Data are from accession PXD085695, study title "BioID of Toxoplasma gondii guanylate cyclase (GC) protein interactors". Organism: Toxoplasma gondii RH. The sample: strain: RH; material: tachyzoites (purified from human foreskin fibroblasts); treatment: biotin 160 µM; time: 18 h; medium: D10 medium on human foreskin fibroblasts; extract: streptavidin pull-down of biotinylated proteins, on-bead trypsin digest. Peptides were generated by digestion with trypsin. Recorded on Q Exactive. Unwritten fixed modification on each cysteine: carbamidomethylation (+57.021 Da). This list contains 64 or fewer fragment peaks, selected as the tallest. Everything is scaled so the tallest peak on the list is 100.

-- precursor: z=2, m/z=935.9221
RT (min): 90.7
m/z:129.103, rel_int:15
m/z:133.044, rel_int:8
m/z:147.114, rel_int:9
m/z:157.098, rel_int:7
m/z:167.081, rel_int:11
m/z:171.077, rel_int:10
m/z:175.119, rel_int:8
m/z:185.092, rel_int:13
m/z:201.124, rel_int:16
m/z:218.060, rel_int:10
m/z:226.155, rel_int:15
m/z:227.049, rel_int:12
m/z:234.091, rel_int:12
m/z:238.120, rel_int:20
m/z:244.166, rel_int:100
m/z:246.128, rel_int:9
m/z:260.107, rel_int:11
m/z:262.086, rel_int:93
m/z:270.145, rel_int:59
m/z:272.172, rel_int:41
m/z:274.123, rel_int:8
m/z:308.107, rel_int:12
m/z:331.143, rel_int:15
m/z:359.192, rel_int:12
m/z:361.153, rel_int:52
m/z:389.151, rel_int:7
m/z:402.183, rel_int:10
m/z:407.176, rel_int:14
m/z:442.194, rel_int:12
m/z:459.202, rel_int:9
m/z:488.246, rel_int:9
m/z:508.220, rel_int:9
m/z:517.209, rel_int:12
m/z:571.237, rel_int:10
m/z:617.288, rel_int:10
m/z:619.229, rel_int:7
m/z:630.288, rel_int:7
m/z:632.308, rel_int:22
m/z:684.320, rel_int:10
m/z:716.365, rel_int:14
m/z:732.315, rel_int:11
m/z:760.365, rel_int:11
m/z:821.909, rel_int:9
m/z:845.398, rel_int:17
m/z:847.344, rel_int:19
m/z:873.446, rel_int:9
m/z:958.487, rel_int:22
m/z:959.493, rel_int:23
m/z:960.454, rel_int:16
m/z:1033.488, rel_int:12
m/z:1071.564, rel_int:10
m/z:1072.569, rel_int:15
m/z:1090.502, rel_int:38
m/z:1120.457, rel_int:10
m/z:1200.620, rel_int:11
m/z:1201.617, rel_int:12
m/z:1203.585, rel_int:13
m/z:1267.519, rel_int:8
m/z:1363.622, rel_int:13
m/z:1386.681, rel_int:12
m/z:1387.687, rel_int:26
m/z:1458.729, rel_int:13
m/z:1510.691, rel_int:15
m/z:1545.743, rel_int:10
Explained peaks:
129.103: y1-18
133.044: Imm-C(cam)
147.114: y1
226.155: y2-18
234.091: a2
244.166: y2
262.086: b2
331.143: internal CLG
359.192: y3
361.153: b3
389.151: internal CID
402.183: internal CLQ
407.176: internal CVF
459.202: internal GCLQ
508.220: b4
517.209: internal QCID
632.308: y5
760.365: y6
873.446: y7
1033.488: y8
1090.502: y9
1203.585: y10
1363.622: y11
1510.691: y12
Best candidate: TCVFCLGCLQCIDPK 0.99
PTMs: only the fixed ones
Chemical formula: C78H127N21O24S4
Mass error: +2.7 ppm
Intensity explained: 48%
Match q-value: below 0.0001
Protein: RNA helicase (BN1205_077710, B9PLI2)
Neutral mass: 1869.830 Da
Likely co-fragmented peptide: DLPSAGEEILEVESEPR, 2+, precursor 935.46. Ions: y1 175.119, y2 272.172, y4 488.246, y5 617.288, y7 845.398, y8 958.487, y9 1071.564, y12 1386.681